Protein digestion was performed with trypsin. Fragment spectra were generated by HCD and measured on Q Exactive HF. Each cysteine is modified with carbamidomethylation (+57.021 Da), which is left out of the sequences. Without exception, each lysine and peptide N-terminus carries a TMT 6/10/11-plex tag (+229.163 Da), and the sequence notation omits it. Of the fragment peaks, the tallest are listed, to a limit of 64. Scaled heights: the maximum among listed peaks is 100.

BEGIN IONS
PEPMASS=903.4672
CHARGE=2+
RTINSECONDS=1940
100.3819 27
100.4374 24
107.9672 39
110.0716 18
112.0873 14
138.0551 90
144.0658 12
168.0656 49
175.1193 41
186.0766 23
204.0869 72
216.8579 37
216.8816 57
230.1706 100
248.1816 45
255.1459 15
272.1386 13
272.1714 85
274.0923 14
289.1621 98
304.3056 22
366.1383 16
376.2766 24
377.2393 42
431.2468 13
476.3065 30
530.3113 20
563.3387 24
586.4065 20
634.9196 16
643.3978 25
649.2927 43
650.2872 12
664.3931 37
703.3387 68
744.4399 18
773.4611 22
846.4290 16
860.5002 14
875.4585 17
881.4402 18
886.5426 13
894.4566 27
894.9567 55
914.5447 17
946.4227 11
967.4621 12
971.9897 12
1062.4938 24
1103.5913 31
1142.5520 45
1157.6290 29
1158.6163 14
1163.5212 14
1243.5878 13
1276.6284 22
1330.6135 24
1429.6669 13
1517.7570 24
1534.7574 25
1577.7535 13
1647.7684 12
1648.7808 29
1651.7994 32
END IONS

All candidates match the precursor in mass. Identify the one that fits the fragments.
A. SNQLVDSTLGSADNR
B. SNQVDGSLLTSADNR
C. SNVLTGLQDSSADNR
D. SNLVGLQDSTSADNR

The answer is C.

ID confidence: strong, 95%
Assignments:
m/z 175.1193: y1
m/z 289.1621: y2
m/z 649.2927: y6
m/z 1062.4938: y10
m/z 1163.5212: y11
m/z 1276.6284: y12
m/z 431.2468: b2
m/z 530.3113: b3
m/z 643.3978: b4
m/z 744.4399: b5
m/z 914.5447: b7
m/z 1157.6290: b9
m/z 1517.7570: b13
m/z 272.1386: y2-NH3
m/z 894.4566: prec-H2O²⁺
m/z 894.9567: prec-NH3²⁺
m/z 112.0873: imm(R-NH3)
m/z 230.1706: cleaved tag
Probable second peptide in the scan: FVSTPVGADGSSAEPR, 2+, precursor 903.47. Ions: y2 272.1714, b2 476.3065, b3 563.3387, y7 703.3387, y10 946.4227, b9 1103.5913, y13 1243.5878, b14 1534.7574